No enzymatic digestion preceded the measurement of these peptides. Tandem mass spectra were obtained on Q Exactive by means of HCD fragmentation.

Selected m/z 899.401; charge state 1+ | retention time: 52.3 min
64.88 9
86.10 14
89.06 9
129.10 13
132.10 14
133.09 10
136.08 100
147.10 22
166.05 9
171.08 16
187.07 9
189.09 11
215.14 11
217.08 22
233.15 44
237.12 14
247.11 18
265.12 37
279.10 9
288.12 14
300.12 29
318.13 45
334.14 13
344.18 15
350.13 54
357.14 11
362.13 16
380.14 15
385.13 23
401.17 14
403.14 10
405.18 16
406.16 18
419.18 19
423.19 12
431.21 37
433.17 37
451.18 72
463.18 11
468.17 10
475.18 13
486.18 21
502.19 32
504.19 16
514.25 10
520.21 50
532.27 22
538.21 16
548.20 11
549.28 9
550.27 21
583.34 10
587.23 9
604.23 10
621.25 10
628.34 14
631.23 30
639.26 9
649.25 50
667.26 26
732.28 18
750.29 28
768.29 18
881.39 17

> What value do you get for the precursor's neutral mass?
In daltons, 898.394, from (m/z − 1.00728) × 1.

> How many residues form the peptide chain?
Residue count: 8.

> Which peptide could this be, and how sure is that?
1) ADYTSETL (prob. 99%)

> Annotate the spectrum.
imm. L/I 86.10, y1 132.10, imm. Y 136.08, internal TS-H2O 171.08, b2 187.07, internal TS 189.09, y2-H2O 215.14, internal SE 217.08, y2 233.15, internal YT-CO 237.12, internal YT-H2O 247.11, internal YT 265.12, internal DY 279.10, internal TSE-H2O 300.12, internal TSE 318.13, y3-H2O 344.18, b3 350.13, internal DYT-H2O 362.13, internal DYT 380.14, internal TSET 419.18, a4 423.19, y4-H2O 431.21, b4-H2O 433.17, b4 451.18, b5-H2O 520.21, y5-H2O 532.27, b5 538.21, y5 550.27, b6-H2O 649.25, b6 667.26, b7-H2O 750.29, precursor-H2O 881.39

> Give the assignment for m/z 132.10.
m/z 132.10 is identified as y1, representing the last residue (L), charge 1+.